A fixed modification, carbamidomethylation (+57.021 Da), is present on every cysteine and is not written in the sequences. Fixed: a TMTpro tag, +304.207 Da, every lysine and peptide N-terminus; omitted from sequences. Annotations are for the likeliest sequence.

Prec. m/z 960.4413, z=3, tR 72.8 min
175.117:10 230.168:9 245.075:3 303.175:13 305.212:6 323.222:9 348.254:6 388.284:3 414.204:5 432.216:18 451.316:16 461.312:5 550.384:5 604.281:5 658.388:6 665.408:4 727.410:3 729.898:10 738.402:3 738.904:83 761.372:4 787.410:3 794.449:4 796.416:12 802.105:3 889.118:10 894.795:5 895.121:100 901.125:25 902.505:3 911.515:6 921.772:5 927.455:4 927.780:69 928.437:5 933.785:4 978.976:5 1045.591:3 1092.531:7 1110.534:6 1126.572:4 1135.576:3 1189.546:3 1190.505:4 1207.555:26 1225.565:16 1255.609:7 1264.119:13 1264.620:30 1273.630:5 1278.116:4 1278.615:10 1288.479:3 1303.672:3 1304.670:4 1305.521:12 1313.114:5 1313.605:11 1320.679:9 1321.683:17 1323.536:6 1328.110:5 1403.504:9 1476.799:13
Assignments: 175.117: y1, 303.175: y2, 432.216: y3, 761.372: y6, 1476.799: y9, 738.904: y9++, 796.416: y10++, 978.976: y13++, 461.312: b1, 1288.479: b7, 1403.504: b8, 414.204: y3-H2O, 729.898: y9-H2O++, 787.410: y10-H2O++, 658.388: b3-H3PO4, 1190.505: b7-H3PO4, 1305.521: b8-H3PO4, 927.780: precursor-H3PO4+++, 1045.591: internal PWKITD, 305.212: tag ion
Putative peptide: RQS[Phospho]S[Phospho]SYDDPWKITDEQR, 65% / RQS[Phospho]SS[Phospho]YDDPWKITDEQR, 15% / RQSS[Phospho]S[Phospho]YDDPWKITDEQR, 5% / RQS[Phospho]SSY[Phospho]DDPWKITDEQR, 5%
Too few site-determining ions to place the modification firmly.

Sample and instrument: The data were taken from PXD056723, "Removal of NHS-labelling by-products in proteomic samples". The study covers Homo sapiens and Bos taurus. Tryptic digests labelled with TMTpro, quenched/treated with Tris, hydroxylamine or methylamine (or methanol, ammonium hydroxide for protein mix, 3 h); channels pooled and phosphopeptides enriched with magnetic Zr IMAC beads; LC-MS/MS on Orbitrap Ascend. The sample: strain: Expi293; material: cell line tryptic peptides; treatment: pooled quench conditions; extract: phosphopeptide enriched (Zr IMAC); pooled channels: Tris, hydroxylamine, methylamine quench. The protein sample was treated with trypsin for digestion. The peptide ions were fragmented by HCD; the mass spectrometer was Orbitrap Ascend.